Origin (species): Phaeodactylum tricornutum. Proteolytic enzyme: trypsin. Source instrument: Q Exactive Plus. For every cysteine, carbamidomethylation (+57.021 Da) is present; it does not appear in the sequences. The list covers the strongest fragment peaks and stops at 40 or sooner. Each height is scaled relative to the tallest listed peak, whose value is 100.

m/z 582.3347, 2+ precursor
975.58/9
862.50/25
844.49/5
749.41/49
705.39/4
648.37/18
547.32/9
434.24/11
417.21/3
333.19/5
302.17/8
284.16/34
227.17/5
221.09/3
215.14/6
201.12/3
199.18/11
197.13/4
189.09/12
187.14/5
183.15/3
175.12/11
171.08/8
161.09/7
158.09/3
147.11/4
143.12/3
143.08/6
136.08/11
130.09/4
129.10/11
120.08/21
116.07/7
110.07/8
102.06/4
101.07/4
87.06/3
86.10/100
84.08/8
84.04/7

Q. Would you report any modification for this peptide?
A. No reportable modification.

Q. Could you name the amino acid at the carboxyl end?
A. Arginine, i.e. R.

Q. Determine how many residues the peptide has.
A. 11 amino acid residues.

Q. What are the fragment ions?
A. 175.12 = y1; 333.19 = y3; 434.24 = y4; 547.32 = y5; 648.37 = y6; 749.41 = y7; 862.50 = y8; 975.58 = y9; 189.09 = b2; 302.17 = b3; 158.09 = y1-NH3; 417.21 = y4-NH3; 844.49 = y8-H2O; 171.08 = b2-H2O; 284.16 = b3-H2O; 161.09 = a2; 187.14 = internal TL-CO; 197.13 = internal TL-H2O; 199.18 = internal LL-CO; 215.14 = internal TL; 227.17 = internal LL; 86.10 = L/I immonium

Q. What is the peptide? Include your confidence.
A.
- STLLTTLTGTR [99%]

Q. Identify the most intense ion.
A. Ion L/I immonium is the peak at m/z 86.10: the immonium ion of leucine or isoleucine.

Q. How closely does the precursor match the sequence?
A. Calculated m/z 582.3352 implies an error of -0.8 ppm.

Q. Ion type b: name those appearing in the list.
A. b2 and b3.